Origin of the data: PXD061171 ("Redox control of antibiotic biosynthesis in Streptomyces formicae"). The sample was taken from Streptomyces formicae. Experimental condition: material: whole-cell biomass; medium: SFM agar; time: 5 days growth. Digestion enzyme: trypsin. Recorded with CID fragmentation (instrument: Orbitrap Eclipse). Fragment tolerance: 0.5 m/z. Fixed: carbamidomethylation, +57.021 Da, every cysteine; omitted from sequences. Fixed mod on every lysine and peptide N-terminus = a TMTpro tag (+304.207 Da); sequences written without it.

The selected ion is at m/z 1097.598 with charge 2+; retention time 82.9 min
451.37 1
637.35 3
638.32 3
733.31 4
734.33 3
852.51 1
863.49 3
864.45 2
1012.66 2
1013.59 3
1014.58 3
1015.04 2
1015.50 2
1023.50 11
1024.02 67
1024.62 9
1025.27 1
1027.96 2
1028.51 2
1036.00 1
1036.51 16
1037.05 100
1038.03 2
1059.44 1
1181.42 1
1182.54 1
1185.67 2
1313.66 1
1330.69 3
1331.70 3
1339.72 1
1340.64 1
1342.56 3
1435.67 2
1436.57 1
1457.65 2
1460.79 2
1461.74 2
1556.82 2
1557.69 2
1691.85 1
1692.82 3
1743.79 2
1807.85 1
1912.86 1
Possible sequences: none found